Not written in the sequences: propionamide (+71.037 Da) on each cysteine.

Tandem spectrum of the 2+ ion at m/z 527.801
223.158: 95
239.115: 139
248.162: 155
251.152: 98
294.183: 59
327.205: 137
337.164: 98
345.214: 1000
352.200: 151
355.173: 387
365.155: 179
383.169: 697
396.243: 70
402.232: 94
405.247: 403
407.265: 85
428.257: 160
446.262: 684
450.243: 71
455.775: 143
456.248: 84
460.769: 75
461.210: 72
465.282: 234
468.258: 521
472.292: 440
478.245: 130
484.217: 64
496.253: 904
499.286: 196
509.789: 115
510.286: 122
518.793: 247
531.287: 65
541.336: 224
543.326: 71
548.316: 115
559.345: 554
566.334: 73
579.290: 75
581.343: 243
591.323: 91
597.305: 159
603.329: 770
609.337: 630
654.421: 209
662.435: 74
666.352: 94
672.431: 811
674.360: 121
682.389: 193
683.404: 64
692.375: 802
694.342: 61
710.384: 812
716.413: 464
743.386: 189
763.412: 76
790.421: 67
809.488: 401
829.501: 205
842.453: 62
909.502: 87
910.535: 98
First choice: GSTHILTPTK
Assignment confidence: 99%
Other contenders: none in contention
Molecular formula: C46H79N13O15
Monoisotopic mass: 1053.5819 Da
Explained intensity: 73%
Bonds covered: 8 of 9
Protein: Isoform 2 of Syntaxin-binding protein 1 (STXBP1, P61764-2)
Protein positions: 568-577
Specificity: one end was not made by the enzyme
Peak assignments:
mz,ion
239.115,TH internal
248.162,y2
251.152,HI internal
327.205,y3-H2O
345.214,y3
352.200,THI internal
355.173,a4
365.155,b4-H2O
383.169,b4
396.243,y7-H2O^2
405.247,y7^2
428.257,y4-H2O
446.262,y4
455.775,y8^2
465.282,THIL internal
468.258,a5
478.245,b5-H2O
496.253,b5
499.286,y9^2
518.793,p-H2O^2
541.336,y5-H2O
559.345,y5
581.343,a6
591.323,b6-H2O
609.337,b6
654.421,y6-H2O
672.431,y6
682.389,a7
692.375,b7-H2O
710.384,b7
809.488,y7
910.535,y8

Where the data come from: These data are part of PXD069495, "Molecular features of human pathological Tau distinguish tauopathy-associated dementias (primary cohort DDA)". The sample under study is from Homo sapiens. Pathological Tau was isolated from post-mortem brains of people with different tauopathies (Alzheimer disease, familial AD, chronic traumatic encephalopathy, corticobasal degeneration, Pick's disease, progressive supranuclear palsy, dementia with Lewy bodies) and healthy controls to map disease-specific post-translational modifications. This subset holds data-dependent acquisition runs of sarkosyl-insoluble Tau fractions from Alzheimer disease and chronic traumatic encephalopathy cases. Experimental condition: material: cerebral cortex; clinical group: Alzheimer disease; extract: sarkosyl-insoluble fraction. The protein sample was treated with trypsin for digestion. Mass spectrometer: timsTOF Pro.